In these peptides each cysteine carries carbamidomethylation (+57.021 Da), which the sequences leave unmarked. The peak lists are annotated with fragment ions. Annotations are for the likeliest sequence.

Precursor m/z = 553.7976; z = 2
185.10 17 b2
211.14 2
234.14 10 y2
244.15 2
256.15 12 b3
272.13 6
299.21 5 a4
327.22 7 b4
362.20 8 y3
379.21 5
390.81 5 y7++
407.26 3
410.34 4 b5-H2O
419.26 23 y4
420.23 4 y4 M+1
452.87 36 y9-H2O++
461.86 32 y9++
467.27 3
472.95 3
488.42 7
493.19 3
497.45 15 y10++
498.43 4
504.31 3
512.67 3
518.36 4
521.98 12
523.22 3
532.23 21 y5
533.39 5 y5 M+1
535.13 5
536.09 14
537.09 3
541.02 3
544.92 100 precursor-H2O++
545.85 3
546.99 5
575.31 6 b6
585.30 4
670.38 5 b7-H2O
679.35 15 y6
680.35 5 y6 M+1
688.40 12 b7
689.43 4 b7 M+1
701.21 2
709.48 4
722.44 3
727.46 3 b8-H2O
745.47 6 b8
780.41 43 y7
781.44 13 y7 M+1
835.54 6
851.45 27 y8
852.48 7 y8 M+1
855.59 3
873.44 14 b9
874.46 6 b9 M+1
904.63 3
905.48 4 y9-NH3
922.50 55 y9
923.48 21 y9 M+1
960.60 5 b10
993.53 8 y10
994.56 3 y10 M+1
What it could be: {"IAAATM[Oxidation]LGQSK": "99%"}
Modified residues: oxidation on M6 | Monoisotopic mass: 1105.5801 Da | Error: +0.5 ppm | Intensity explained: 83% | Bonds covered: 10 of 10 | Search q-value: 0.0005 | From protein: L-glutamate gamma-semialdehyde dehydrogenase (rocA, O50443) | Neutral mass: 1105.581 Da | Order not shown by the fragments: none

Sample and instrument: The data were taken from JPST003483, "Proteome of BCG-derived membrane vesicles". Derived from Mycobacterium tuberculosis variant bovis BCG. Sample conditions: strain: BCG; material: membrane vesicles; extract: SDS-PAGE in-gel tryptic digest. The sample was digested using trypsin. The instrument in this experiment was LTQ Orbitrap Velos Pro. Fragments were measured at unit resolution, so match them within 0.5 m/z.